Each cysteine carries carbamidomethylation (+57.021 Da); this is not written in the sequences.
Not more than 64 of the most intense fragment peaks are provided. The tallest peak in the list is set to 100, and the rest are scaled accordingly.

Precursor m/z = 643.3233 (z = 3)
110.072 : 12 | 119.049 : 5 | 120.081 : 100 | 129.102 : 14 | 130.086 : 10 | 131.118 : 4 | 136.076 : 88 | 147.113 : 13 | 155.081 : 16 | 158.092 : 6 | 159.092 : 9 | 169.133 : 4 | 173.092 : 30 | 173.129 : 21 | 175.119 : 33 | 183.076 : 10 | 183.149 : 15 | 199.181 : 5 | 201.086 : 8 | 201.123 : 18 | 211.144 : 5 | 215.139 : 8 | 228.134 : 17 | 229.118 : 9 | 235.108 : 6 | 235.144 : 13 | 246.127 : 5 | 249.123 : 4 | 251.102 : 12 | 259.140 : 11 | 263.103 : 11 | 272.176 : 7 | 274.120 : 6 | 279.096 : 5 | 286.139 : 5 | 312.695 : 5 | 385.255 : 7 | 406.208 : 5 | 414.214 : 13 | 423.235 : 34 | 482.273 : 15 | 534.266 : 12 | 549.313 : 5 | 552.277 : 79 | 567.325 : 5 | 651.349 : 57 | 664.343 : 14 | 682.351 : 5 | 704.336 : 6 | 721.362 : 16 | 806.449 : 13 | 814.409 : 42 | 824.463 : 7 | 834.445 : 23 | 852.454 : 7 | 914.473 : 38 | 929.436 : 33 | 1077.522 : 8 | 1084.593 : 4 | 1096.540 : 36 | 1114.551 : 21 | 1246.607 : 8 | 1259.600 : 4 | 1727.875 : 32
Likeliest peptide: EAPIRDGLFDYVEFTR - 99%
Elemental formula: C88H130N22O27; Bonds covered: 10 of 15; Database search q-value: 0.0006; Source protein: Myosin regulatory light chain sqh (LOC118274584, A0A2H1W6X1); Position in protein: 147-162; Taxon: Spodoptera frugiperda; Measured neutral mass: 1926.948 Da
Matched peaks:
mz,ion
175.119,y1
423.235,y3
552.277,y4
651.349,y5
814.409,y6
929.436,y7
1246.607,y10
1727.875,y14
201.086,b2
567.325,b5
682.351,b6
852.454,b8
1114.551,b10
158.092,y1-NH3
259.140,y2-NH3
406.208,y3-NH3
534.266,y4-H2O
183.076,b2-H2O
549.313,b5-H2O
664.343,b6-H2O
721.362,b7-H2O
834.445,b8-H2O
1096.540,b10-H2O
1259.600,b11-H2O
173.092,a2
824.463,a8
183.149,internal PI-CO
201.123,internal VE-CO
211.144,internal PI
229.118,internal VE
235.108,internal FD-CO
249.123,internal FT
251.102,internal DY-CO
263.103,internal FD
279.096,internal DY
286.139,internal DGL
482.273,internal PIRD
120.081,imm(F)
136.076,imm(Y)

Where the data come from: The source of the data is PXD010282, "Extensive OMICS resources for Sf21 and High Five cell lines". Species in the dataset: Spodoptera frugiperda and Trichoplusia ni. The sample: strain: Sf21; material: cells; extract: tryptic peptides, high pH reversed-phase prefractionated; method: MaxQuant Andromeda peak list, HCD FTMS. Proteins were cut into peptides with trypsin. The software merged each recognised isotope cluster into one peak at charge 1.